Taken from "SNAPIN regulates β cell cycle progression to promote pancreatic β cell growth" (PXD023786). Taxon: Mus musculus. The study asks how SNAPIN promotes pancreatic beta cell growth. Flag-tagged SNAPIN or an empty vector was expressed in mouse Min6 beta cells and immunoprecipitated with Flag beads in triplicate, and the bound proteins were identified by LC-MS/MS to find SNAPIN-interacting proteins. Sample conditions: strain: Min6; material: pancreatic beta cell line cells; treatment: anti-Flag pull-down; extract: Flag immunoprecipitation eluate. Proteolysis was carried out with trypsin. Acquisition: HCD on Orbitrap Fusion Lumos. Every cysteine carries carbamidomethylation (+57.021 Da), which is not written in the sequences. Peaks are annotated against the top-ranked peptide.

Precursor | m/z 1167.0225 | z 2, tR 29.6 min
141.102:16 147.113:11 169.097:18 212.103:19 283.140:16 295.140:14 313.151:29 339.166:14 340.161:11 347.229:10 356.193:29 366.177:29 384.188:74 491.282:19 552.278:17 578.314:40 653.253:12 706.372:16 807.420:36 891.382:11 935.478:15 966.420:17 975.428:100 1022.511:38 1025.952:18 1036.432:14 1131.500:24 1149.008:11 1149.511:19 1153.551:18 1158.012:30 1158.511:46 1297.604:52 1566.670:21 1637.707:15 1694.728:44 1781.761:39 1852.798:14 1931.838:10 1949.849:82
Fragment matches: 147.11 is y1 +K, 347.23 is y3 +TV, 491.28 is y5 +GS, 578.31 is y6 +S, 706.37 is y7 +Q, 807.42 is y8 +T, 935.48 is y9 +Q, 1022.51 is y10 +S, 1153.55 is y11 +M, 1297.60 is y13 +GS, 1566.67 is y16 +N(-nh3)GD, 1637.71 is y17 +A, 1694.73 is y18 +G, 1781.76 is y19 +S, 891.38 is y19++, 1852.80 is y20 +A, 1949.85 is y21 +P, 975.43 is y21++, 1025.95 is y22++ +T, 1131.50 is y24++ +PN, 169.10 is b2 +AP, 283.14 is b3 +N, 384.19 is b4 +T, 552.28 is b6 +PA, 1036.43 is b12, 1931.84 is y21-H2O, 966.42 is y21-H2O++, 366.18 is b4-H2O, 141.10 is a2, 356.19 is a4, 1158.01 is parent-H2O++, 1158.51 is parent-NH3++, 212.10 is int(PN), 295.14 is int(PNT-H2O), 313.15 is int(PNT)
Best candidate: APNTPASGAN(-nh3)GDGSMSQTQSGSTVK (70%); or other (30%)